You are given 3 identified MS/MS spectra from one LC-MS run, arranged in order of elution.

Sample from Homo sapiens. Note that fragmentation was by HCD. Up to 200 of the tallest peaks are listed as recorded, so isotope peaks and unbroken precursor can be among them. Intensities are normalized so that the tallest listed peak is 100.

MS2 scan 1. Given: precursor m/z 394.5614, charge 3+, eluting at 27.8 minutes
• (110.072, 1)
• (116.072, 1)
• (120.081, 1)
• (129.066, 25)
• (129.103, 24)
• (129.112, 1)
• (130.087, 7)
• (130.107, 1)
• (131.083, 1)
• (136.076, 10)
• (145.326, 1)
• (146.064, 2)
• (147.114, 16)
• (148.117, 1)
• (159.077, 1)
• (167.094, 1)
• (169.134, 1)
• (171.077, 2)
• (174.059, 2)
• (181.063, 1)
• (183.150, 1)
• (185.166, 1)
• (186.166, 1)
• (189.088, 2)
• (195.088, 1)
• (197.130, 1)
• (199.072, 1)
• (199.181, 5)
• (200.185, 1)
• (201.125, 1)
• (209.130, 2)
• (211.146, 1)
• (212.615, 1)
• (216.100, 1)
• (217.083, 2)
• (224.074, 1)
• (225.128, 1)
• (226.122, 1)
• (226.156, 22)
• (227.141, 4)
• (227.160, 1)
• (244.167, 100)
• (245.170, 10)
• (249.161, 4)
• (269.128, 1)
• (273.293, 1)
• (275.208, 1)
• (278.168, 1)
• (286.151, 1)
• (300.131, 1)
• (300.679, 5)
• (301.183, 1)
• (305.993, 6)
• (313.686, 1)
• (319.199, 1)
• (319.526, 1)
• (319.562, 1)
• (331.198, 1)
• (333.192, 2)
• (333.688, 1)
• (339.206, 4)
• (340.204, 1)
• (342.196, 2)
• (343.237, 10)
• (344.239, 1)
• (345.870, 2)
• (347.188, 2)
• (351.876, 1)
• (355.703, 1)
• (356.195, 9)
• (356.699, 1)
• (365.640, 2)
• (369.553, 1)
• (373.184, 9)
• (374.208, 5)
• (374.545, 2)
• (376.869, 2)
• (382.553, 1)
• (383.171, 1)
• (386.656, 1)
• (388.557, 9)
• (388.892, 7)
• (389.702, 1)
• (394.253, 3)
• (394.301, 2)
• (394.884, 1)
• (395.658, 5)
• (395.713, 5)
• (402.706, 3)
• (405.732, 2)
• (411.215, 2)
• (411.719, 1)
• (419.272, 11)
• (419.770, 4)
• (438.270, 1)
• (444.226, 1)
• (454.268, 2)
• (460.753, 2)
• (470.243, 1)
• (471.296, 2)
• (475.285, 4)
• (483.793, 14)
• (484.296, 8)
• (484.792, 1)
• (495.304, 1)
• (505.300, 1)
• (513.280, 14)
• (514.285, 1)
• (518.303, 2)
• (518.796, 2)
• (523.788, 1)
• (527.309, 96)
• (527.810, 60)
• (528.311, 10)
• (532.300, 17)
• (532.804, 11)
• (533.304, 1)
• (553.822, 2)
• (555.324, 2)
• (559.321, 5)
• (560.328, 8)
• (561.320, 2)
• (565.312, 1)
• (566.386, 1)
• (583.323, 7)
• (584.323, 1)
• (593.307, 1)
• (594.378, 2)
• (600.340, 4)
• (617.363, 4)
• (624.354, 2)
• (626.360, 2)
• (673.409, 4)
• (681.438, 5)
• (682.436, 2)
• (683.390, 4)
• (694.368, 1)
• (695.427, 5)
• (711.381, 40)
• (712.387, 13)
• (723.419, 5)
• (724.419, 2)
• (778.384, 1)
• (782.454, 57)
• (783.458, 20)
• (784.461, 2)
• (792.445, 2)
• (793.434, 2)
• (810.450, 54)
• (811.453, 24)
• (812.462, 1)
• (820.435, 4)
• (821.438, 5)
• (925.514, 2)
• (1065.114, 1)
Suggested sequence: GASERPLQVPK
Match probability: 0.99
Chemical formula: C51H88N16O16
Precursor mass error: +5.0 ppm
Explained intensity: 59%
Residues whose order the peaks leave open: G1-A2, P6-L7
Explained peaks:
| m/z | ion |
|---|---|
| 147.114 | y1 |
| 244.167 | y2 |
| 343.237 | y3 |
| 471.296 | y4 |
| 681.438 | y6 |
| 419.272 | y7^2+ |
| 483.793 | y8^2+ |
| 527.309 | y9^2+ |
| 351.876 | y9^3+ |
| 129.066 | b2 |
| 216.100 | b3 |
| 711.381 | b7 |
| 356.195 | b7^2+ |
| 129.103 | y1-18 |
| 130.087 | y1-17 |
| 226.156 | y2-18 |
| 227.141 | y2-17 |
| 454.268 | y4-17 |
| 518.303 | y9-18^2+ |
| 518.796 | y9-17^2+ |
| 553.822 | y10-18^2+ |
| 347.188 | b7-18^2+ |
| 821.438 | b8-18 |
| 411.215 | b8-18^2+ |
| 460.753 | b9-18^2+ |
| 683.390 | a7 |
| 388.557 | prec-18^3+ |
| 131.083 | int AS-28 |
| 159.077 | int AS |
| 169.134 | int VP-28 |
| 183.150 | int PL-28 |
| 189.088 | int SE-28 |
| 197.130 | int VP |
| 199.072 | int SE-18 |
| 211.146 | int PL |
| 217.083 | int SE |
| 286.151 | int ER |
| 339.206 | int PLQ |
| 373.184 | int SER |
| 438.270 | int PLQV |
| 444.226 | int ASER |
| 495.304 | int RPLQ |
| 130.107 | y1-18 isotope |
| 148.117 | y1 isotope |
| 227.160 | y2-18 isotope |
| 245.170 | y2 isotope |
| 344.239 | y3 isotope |
| 356.699 | b7^2+ isotope |
| 388.892 | prec-18^3+ isotope |
| 411.719 | b8-18^2+ isotope |
| 419.770 | y7^2+ isotope |
| 484.296 | y8^2+ isotope |
| 527.810 | y9^2+ isotope |
| 528.311 | y9^2+ 2nd isotope |
| 682.436 | y6 isotope |
| 712.387 | b7 isotope |

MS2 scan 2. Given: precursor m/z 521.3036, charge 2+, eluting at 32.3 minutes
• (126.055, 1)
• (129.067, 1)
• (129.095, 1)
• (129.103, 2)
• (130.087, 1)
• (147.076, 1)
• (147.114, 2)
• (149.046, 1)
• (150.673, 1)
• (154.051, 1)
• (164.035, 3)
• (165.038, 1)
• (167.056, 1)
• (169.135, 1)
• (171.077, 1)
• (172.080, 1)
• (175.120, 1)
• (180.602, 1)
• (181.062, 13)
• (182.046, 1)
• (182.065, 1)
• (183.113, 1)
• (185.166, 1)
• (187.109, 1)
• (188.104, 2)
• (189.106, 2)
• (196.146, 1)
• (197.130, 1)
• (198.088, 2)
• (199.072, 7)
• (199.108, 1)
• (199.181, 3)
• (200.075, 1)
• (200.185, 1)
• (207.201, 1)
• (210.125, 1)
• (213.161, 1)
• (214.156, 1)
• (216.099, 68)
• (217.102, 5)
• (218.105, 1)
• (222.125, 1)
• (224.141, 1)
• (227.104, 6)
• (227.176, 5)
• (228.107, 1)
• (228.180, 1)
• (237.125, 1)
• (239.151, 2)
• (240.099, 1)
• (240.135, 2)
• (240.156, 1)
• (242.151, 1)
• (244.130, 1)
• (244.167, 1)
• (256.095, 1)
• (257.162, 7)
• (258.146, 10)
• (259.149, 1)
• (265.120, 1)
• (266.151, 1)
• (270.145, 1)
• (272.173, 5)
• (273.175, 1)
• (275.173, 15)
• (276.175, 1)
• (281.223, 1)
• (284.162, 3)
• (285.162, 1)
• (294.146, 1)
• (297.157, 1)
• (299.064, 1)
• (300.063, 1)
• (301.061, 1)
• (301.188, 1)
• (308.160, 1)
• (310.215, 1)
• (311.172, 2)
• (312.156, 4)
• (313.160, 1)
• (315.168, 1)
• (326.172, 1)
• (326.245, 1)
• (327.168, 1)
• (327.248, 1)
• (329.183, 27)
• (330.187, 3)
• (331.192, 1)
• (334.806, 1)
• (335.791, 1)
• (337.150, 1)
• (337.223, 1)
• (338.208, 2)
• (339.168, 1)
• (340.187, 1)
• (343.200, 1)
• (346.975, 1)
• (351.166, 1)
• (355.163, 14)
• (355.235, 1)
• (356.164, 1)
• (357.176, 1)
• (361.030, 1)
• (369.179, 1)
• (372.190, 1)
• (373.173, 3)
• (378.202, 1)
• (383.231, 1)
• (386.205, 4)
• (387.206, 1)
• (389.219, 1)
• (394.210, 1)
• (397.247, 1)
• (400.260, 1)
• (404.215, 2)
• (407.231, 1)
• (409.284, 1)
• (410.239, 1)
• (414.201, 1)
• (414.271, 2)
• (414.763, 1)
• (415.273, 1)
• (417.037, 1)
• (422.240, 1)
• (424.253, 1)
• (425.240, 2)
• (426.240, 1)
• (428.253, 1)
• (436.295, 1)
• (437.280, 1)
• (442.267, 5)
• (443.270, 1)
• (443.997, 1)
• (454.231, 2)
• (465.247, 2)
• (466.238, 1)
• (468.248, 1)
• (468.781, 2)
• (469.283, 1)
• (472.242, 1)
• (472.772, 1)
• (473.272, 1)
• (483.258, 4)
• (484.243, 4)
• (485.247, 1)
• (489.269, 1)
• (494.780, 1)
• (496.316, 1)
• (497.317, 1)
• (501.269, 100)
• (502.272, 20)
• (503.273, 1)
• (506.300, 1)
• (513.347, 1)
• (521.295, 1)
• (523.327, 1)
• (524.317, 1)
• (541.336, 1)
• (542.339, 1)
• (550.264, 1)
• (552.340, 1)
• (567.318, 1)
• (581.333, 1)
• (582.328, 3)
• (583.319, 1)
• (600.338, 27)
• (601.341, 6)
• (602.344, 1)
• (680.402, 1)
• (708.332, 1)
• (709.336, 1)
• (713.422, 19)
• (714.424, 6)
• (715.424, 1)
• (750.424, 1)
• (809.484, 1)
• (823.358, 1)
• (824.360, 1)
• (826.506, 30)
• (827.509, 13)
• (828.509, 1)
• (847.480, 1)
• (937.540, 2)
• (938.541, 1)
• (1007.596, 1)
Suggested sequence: SQLLVPEQK
Match probability: 0.99
Chemical formula: C46H80N12O15
Precursor mass error: +5.8 ppm
Explained intensity: 86%
Residues whose order the peaks leave open: S1-Q2
Explained peaks:
| m/z | ion |
|---|---|
| 147.114 | y1 |
| 275.173 | y2 |
| 404.215 | y3 |
| 501.269 | y4 |
| 600.338 | y5 |
| 713.422 | y6 |
| 826.506 | y7 |
| 216.099 | b2 |
| 329.183 | b3 |
| 442.267 | b4 |
| 541.336 | b5 |
| 129.103 | y1-18 |
| 130.087 | y1-17 |
| 257.162 | y2-18 |
| 258.146 | y2-17 |
| 386.205 | y3-18 |
| 483.258 | y4-18 |
| 484.243 | y4-17 |
| 582.328 | y5-18 |
| 809.484 | y7-17 |
| 937.540 | y8-17 |
| 468.781 | y8-18^2+ |
| 198.088 | b2-18 |
| 199.072 | b2-17 |
| 311.172 | b3-18 |
| 312.156 | b3-17 |
| 424.253 | b4-18 |
| 425.240 | b4-17 |
| 523.327 | b5-18 |
| 188.104 | a2 |
| 301.188 | a3 |
| 414.271 | a4 |
| 169.135 | int VP-28 |
| 185.166 | int LV-28 |
| 197.130 | int VP |
| 199.108 | int PE-28 |
| 199.181 | int LL-28 |
| 213.161 | int LV |
| 214.156 | int QL-28 |
| 227.104 | int PE |
| 227.176 | int LL |
| 242.151 | int QL |
| 308.160 | int VPE-18 |
| 310.215 | int LVP |
| 326.172 | int VPE |
| 326.245 | int LLV |
| 337.150 | int PEQ-18 |
| 355.163 | int PEQ |
| 355.235 | int QLL |
| 454.231 | int VPEQ |
| 200.075 | b2-17 isotope |
| 200.185 | int LL-28 isotope |
| 217.102 | b2 isotope |
| 218.105 | b2 2nd isotope |
| 228.107 | int PE isotope |
| 228.180 | int LL isotope |
| 259.149 | y2-17 isotope |
| 276.175 | y2 isotope |
| 313.160 | b3-17 isotope |
| 327.248 | int LLV isotope |
| 330.187 | b3 isotope |
| 331.192 | b3 2nd isotope |
| 356.164 | int PEQ isotope |
| 387.206 | y3-18 isotope |
| 415.273 | a4 isotope |
| 426.240 | b4-17 isotope |
| 443.270 | b4 isotope |
| 469.283 | y8-18^2+ isotope |
| 485.247 | y4-17 isotope |
| 502.272 | y4 isotope |
| 503.273 | y4 2nd isotope |
| 542.339 | b5 isotope |
| 601.341 | y5 isotope |
| 602.344 | y5 2nd isotope |
| 714.424 | y6 isotope |
| 715.424 | y6 2nd isotope |
| 827.509 | y7 isotope |
| 828.509 | y7 2nd isotope |
| 938.541 | y8-17 isotope |

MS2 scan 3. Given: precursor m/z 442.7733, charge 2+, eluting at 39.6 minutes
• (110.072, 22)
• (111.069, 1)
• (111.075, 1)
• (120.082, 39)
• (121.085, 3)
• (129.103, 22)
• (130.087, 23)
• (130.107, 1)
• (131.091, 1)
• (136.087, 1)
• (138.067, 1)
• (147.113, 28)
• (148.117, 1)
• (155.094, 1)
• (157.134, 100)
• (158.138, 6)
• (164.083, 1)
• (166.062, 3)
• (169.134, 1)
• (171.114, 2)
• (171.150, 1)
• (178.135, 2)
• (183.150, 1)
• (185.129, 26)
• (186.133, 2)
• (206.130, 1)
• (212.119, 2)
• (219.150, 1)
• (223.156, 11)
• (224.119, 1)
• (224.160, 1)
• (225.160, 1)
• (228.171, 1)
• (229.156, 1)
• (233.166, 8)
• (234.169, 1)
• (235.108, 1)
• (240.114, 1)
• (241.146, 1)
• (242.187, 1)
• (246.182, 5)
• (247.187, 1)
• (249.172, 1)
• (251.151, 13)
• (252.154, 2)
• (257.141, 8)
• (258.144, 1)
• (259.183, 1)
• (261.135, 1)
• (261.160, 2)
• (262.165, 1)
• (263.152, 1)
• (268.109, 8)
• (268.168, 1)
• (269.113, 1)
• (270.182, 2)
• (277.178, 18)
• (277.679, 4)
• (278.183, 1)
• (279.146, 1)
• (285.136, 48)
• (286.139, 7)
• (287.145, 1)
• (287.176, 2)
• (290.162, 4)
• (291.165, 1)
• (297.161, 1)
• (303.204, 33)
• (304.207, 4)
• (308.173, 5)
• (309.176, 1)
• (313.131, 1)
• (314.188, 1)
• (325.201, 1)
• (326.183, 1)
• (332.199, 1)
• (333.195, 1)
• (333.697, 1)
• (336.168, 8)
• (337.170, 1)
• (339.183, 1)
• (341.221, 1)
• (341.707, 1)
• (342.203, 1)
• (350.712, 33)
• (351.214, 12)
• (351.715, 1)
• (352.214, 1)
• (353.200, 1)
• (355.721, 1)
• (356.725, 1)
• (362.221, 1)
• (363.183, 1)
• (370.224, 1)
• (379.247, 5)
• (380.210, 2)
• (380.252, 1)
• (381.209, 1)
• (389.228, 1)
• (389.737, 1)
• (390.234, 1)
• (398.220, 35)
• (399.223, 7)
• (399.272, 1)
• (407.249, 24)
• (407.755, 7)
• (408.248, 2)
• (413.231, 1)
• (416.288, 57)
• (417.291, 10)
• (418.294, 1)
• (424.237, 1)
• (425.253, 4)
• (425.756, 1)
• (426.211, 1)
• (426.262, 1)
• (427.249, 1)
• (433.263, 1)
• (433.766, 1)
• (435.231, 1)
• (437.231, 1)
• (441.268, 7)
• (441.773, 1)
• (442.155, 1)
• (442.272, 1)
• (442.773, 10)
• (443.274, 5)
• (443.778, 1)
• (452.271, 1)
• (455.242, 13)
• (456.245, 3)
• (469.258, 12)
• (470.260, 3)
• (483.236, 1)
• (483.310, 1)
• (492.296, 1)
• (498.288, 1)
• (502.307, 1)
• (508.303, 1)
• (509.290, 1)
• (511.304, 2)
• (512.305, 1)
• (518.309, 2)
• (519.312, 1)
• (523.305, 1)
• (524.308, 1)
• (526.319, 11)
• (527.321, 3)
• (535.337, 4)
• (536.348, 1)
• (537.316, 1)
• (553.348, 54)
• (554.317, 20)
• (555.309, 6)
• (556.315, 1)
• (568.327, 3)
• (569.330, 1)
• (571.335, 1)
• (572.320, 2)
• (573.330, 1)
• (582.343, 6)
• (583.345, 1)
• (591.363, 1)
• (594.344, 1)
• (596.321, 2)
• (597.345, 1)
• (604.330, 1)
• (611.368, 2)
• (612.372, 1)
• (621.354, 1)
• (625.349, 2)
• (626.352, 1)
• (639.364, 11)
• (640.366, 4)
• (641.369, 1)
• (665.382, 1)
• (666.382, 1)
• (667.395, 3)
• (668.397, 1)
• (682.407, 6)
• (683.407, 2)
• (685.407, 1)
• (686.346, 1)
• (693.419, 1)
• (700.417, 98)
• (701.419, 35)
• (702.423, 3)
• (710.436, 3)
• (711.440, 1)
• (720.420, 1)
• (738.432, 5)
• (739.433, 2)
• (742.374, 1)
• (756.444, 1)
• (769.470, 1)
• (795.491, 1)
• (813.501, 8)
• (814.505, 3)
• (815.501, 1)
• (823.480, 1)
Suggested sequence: ALFHIGVK
Match probability: 0.99
Chemical formula: C43H69N11O9
Precursor mass error: +4.6 ppm
Explained intensity: 82%
Residues whose order the peaks leave open: none
Explained peaks:
| m/z | ion |
|---|---|
| 147.113 | y1 |
| 246.182 | y2 |
| 303.204 | y3 |
| 416.288 | y4 |
| 553.348 | y5 |
| 277.178 | y5^2+ |
| 700.417 | y6 |
| 350.712 | y6^2+ |
| 813.501 | y7 |
| 185.129 | b2 |
| 332.199 | b3 |
| 469.258 | b4 |
| 582.343 | b5 |
| 639.364 | b6 |
| 738.432 | b7 |
| 129.103 | y1-18 |
| 130.087 | y1-17 |
| 228.171 | y2-18 |
| 229.156 | y2-17 |
| 314.188 | b3-18 |
| 621.354 | b6-18 |
| 720.420 | b7-18 |
| 157.134 | a2 |
| 611.368 | a6 |
| 710.436 | a7 |
| 433.766 | prec-18^2+ |
| 442.773 | prec^2+ |
| 171.114 | int IG |
| 223.156 | int HI-28 |
| 233.166 | int LF-28 |
| 251.151 | int HI |
| 257.141 | int FH-28 |
| 261.160 | int LF |
| 270.182 | int IGV |
| 285.136 | int FH |
| 308.173 | int HIG |
| 398.220 | int LFH |
| 455.242 | int FHIG |
| 511.304 | int LFHI |
| 110.072 | H immonium |
| 120.082 | F immonium |
| 111.075 | H immonium isotope |
| 121.085 | F immonium isotope |
| 130.107 | y1-18 isotope |
| 131.091 | y1-17 isotope |
| 148.117 | y1 isotope |
| 158.138 | a2 isotope |
| 186.133 | b2 isotope |
| 224.160 | int HI-28 isotope |
| 234.169 | int LF-28 isotope |
| 247.187 | y2 isotope |
| 252.154 | int HI isotope |
| 258.144 | int FH-28 isotope |
| 262.165 | int LF isotope |
| 277.679 | y5^2+ isotope |
| 278.183 | y5^2+ 2nd isotope |
| 286.139 | int FH isotope |
| 304.207 | y3 isotope |
| 309.176 | int HIG isotope |
| 351.214 | y6^2+ isotope |
| 351.715 | y6^2+ 2nd isotope |
| 352.214 | y6^2+ 3rd isotope |
| 399.223 | int LFH isotope |
| 417.291 | y4 isotope |
| 418.294 | y4 2nd isotope |
| 443.274 | prec^2+ isotope |
| 443.778 | prec^2+ 2nd isotope |
| 456.245 | int FHIG isotope |
| 470.260 | b4 isotope |
| 512.305 | int LFHI isotope |
| 583.345 | b5 isotope |
| 612.372 | a6 isotope |
| 640.366 | b6 isotope |
| 641.369 | b6 2nd isotope |
| 701.419 | y6 isotope |
| 702.423 | y6 2nd isotope |
| 711.440 | a7 isotope |
| 739.433 | b7 isotope |
| 814.505 | y7 isotope |
| 815.501 | y7 2nd isotope |